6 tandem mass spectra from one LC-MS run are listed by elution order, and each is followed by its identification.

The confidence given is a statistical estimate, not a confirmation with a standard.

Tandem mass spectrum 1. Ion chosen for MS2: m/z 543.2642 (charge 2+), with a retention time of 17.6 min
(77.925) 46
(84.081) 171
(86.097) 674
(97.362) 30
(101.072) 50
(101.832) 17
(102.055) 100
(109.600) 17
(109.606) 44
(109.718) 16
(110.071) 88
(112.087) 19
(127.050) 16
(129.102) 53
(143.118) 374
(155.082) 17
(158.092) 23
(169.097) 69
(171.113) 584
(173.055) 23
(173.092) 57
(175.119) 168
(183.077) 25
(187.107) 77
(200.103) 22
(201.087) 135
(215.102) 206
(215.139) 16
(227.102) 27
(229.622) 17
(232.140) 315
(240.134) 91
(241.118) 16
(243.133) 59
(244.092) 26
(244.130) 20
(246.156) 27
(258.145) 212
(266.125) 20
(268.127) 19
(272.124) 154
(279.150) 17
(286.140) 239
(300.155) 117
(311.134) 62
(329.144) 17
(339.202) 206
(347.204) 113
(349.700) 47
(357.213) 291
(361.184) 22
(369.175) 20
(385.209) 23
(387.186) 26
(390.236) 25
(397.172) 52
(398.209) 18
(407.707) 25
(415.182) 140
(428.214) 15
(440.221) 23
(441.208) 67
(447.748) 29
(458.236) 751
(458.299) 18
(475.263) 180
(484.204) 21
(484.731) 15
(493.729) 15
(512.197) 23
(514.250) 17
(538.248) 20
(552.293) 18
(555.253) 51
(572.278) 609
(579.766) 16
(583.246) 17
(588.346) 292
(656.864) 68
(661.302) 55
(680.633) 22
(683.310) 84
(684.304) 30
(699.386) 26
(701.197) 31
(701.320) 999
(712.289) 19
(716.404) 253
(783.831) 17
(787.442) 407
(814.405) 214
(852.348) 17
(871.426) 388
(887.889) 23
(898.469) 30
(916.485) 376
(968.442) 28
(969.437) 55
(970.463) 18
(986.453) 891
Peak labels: {"y6": 701.320, "y9": 986.453, "y4": 458.236, "L/I immonium": 86.097, "y5": 572.278, "y8": 871.426, "y2": 232.140, "a4": 357.213, "int DGI": 286.140, "y7": 814.405, "b2": 215.102, "y1": 175.119, "b3": 272.124, "int DGIE": 415.182, "E immonium": 102.055, "y6-H2O": 683.310, "a2": 187.107, "y4-NH3": 441.208, "int IE": 243.133, "y5-NH3": 555.253, "y9-H2O": 968.442, "int PE": 227.102, "int EN": 244.092, "y7^2": 407.707, "int DG": 173.055, "y1-NH3": 158.092, "b4": 385.209, "y4-H2O": 440.221, "y3": 361.184, "a3": 244.130, "R-NH3 immonium": 112.087, "b5": 514.250, "int IE-CO": 215.139, "y9^2": 493.729}
Candidate sequences:
1) VDGIENPEGR, probability 99%
Formula: C44H72N14O18
Taxon: Paracoccus denitrificans
Measured neutral mass: 1084.514 Da
Further peaks fit a co-eluting peptide: VAEAQLQTAR, 2+, precursor 543.80. Ions: b2 171.113, y2 246.156, b3 300.155, y3 347.204, y4 475.263, y5 588.346, y6 716.404, y7 787.442, y8 916.485

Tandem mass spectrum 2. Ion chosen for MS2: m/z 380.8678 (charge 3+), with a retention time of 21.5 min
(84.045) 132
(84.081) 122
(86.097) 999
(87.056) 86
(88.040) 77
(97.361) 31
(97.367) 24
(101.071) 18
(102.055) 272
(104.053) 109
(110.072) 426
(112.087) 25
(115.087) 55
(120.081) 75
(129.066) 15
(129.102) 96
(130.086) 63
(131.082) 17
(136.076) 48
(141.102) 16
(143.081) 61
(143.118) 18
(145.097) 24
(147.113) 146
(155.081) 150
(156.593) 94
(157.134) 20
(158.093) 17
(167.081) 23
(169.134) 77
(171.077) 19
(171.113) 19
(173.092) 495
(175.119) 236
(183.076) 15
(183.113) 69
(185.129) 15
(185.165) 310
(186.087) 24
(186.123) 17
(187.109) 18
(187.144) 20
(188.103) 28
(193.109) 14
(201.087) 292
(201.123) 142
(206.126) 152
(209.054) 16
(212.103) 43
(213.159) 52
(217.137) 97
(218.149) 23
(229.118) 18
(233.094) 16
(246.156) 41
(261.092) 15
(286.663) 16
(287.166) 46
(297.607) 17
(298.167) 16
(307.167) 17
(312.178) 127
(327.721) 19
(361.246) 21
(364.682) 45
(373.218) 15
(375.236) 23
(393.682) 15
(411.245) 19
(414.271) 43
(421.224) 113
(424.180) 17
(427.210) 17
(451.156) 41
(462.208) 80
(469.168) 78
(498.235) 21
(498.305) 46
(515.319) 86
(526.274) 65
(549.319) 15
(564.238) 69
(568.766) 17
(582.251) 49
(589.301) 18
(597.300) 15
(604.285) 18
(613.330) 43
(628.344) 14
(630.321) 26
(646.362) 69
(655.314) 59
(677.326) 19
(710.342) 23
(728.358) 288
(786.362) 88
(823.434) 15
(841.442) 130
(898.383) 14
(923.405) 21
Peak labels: {"L/I immonium": 86.097, "a2": 173.092, "H immonium": 110.072, "int VI-CO": 185.165, "b2": 201.087, "y6": 728.358, "E immonium": 102.055, "y1": 147.113, "int EV-CO": 201.123, "E-H2O immonium": 84.045, "y7": 841.442, "K-NH3 immonium": 84.081, "y7^2": 421.224, "y1-H2O": 129.102, "int DDHT": 469.168, "D immonium": 88.040, "y9-H2O^2": 526.274, "y1-NH3": 130.086, "int VI": 213.159, "y4": 498.305, "y6^2": 364.682, "y5": 613.330, "y6-H2O": 710.342, "y3": 361.246, "int EV": 229.118, "y5^2": 307.167, "y5-H2O^2": 298.167, "y7-H2O": 823.434, "b2-H2O": 183.076}
Candidate sequences:
1) AEVIDDHTIK, probability 99%
Formula: C49H81N13O18
Taxon: Paracoccus denitrificans
Measured neutral mass: 1139.582 Da

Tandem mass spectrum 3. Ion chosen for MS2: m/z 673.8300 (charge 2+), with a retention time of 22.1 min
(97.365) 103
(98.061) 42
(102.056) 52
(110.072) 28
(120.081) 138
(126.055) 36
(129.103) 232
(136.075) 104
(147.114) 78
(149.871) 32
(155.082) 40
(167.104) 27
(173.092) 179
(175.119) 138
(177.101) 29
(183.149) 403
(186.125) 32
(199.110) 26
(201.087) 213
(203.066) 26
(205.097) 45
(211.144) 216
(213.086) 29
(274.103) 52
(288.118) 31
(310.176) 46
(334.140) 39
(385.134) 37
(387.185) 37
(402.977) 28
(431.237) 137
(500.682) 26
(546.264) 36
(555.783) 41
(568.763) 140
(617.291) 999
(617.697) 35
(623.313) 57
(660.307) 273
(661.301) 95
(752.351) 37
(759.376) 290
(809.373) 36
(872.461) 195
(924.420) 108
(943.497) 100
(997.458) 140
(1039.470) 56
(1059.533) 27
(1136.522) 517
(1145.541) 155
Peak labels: {"y11^2": 617.291, "y10": 1136.522, "a2": 183.149, "y1-H2O": 129.103, "b2": 211.144, "int AT": 173.092, "y10^2": 568.763, "Y immonium": 136.075, "y1": 147.114, "y9": 1039.470, "E immonium": 102.056, "y2": 310.176, "int AT-H2O": 155.082, "y6": 752.351, "int DAT": 288.118, "int PD": 213.086}
Candidate sequences:
1) LPPDATNEQAYK, probability 98%
Formula: C59H91N15O21
Taxon: Paracoccus denitrificans
Measured neutral mass: 1345.645 Da

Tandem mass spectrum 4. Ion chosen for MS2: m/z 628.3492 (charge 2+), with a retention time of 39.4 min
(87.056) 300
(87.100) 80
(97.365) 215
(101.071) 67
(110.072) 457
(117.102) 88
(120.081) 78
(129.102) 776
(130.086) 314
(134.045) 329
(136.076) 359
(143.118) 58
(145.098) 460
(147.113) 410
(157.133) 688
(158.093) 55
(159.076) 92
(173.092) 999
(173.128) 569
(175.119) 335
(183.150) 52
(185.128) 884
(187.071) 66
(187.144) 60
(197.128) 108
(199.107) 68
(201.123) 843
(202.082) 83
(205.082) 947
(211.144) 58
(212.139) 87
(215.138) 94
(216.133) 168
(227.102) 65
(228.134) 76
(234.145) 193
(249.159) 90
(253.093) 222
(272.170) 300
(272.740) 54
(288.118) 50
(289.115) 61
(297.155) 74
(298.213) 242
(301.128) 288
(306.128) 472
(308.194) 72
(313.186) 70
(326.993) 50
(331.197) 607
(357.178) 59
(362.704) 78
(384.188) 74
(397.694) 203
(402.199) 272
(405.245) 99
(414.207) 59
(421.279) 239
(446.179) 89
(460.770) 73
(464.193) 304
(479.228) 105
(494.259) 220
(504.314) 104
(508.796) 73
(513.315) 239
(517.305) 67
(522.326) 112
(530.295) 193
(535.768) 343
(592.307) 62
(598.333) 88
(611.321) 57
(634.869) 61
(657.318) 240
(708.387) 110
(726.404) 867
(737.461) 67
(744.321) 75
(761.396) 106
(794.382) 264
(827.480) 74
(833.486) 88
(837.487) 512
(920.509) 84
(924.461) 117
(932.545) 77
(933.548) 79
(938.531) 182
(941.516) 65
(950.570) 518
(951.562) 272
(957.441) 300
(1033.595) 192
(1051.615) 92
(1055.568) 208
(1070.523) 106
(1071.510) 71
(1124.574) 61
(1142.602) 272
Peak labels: {"y2": 205.082, "y7": 726.404, "b2": 201.123, "a2": 173.128, "b9": 950.570, "b8": 837.487, "y3": 306.128, "y1": 134.045, "N immonium": 87.056, "b4": 402.199, "y11": 1142.602, "int PPLL": 421.279, "y10": 1055.568, "b5": 530.295, "b10-H2O": 1033.595, "int PPLLT": 522.326, "y7-H2O": 708.387, "b10": 1051.615, "b9-NH3": 933.548, "b7^2": 362.704, "b9-H2O": 932.545, "b3-H2O": 297.155, "b4-H2O": 384.188, "int PPL": 308.194, "int SKP": 313.186, "b10-H2O^2": 517.305, "y2-H2O": 187.071, "y9": 941.516, "int SNS": 289.115, "y11-H2O": 1124.574, "y3-H2O": 288.118}
Candidate sequences:
1) ISNSKPPLLTAD, probability 99%
Formula: C55H94N14O19
Taxon: Paracoccus denitrificans
Measured neutral mass: 1254.684 Da

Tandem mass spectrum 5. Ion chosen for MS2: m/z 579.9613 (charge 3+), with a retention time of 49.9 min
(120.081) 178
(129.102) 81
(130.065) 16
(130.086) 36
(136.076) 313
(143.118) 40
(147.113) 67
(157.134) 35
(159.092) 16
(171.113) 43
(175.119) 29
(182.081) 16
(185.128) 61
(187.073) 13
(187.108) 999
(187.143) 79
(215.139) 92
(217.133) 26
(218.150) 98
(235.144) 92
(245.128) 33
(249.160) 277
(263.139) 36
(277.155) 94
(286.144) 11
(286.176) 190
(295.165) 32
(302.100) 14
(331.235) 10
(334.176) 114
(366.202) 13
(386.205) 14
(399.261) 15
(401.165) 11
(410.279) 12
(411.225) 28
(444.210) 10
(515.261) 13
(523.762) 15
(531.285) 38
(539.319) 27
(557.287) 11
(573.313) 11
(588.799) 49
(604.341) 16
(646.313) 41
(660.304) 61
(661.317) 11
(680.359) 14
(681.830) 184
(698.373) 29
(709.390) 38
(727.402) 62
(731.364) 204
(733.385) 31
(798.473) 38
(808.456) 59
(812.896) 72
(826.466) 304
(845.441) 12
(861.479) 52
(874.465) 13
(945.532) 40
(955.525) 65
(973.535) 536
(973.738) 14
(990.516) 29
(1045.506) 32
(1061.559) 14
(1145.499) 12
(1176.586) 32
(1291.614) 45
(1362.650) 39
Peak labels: {"Y immonium": 136.076, "a2": 249.160, "y13^2": 731.364, "y12^2": 681.830, "int YVA": 334.176, "y2": 218.150, "b2": 277.155, "y1-H2O": 129.102, "y14^2": 812.896, "y1": 147.113, "y7": 861.479, "y10^2": 588.799, "y11": 1291.614, "y11^2": 646.313, "y12": 1362.650, "y9^2": 531.285, "y1-NH3": 130.086, "y10": 1176.586, "y6": 733.385, "y8": 990.516, "W immonium": 159.092, "y5": 604.341, "y9": 1061.559, "int ADD": 302.100, "int VADD": 401.165, "int DAEK": 444.210, "y3": 331.235}
Candidate sequences:
1) IYVADDAEKESWLAK, probability 99%
Formula: C79H120N18O26
Taxon: Paracoccus denitrificans
Measured neutral mass: 1736.862 Da

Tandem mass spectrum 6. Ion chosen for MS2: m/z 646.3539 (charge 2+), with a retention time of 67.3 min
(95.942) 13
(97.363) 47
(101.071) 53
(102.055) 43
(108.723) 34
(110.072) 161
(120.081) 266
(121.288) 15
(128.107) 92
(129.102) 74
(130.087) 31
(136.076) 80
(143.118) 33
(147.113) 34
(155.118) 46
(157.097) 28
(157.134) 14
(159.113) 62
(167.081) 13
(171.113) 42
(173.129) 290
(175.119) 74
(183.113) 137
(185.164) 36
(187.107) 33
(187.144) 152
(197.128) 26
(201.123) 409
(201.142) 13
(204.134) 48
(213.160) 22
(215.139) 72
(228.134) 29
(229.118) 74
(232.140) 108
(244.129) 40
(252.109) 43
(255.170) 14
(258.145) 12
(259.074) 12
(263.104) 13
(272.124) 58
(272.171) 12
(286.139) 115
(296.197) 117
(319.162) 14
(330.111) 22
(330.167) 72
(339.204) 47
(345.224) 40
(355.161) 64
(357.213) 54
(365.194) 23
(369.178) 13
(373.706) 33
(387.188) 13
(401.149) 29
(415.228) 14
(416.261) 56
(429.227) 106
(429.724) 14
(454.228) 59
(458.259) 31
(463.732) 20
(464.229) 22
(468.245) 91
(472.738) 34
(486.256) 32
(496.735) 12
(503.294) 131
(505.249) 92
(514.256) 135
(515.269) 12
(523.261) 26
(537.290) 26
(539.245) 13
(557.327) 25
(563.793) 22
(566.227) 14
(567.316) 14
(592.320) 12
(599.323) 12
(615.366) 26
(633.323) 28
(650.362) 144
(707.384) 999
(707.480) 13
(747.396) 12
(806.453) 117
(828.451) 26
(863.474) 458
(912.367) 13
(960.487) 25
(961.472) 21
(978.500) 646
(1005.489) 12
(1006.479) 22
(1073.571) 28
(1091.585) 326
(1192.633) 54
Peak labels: {"y7": 707.384, "y10": 978.500, "y9": 863.474, "b2": 201.123, "y11": 1091.585, "a2": 173.129, "F immonium": 120.081, "int TI-CO": 187.144, "y6": 650.362, "b2-H2O": 183.113, "y5": 503.294, "b3-H2O": 296.197, "y8": 806.453, "int IDG": 286.139, "y2": 232.140, "b5-H2O": 468.245, "int GV-CO": 129.102, "y1": 175.119, "int ID": 229.118, "int TID": 330.167, "int TI": 215.139, "int DGV": 272.124, "y4": 416.261, "y12": 1192.633, "int IG": 171.113, "y3": 345.224, "int IG-CO": 143.118, "b5": 486.256, "a5": 458.259, "y11-H2O": 1073.571, "int GV": 157.097, "y11-H2O^2": 537.290, "int TI-H2O": 197.128, "y10-H2O": 960.487, "y10-NH3": 961.472, "b6-H2O": 567.316, "int TIDG": 387.188}
Candidate sequences:
1) VTIDGVGFSAIGR, probability 99%
Formula: C57H94N16O18
Taxon: Paracoccus denitrificans
Measured neutral mass: 1290.693 Da

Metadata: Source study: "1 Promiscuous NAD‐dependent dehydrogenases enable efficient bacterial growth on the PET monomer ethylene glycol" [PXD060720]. The biological source of the sample is Paracoccus denitrificans SD1. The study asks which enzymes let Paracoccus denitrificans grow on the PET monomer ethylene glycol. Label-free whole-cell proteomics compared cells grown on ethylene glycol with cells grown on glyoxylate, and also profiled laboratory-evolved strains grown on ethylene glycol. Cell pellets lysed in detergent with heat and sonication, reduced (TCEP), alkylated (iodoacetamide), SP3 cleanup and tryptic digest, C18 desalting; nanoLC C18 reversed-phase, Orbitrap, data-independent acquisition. The proteins had been digested by trypsin. Instrument and fragmentation method: Orbitrap Exploris 480, HCD.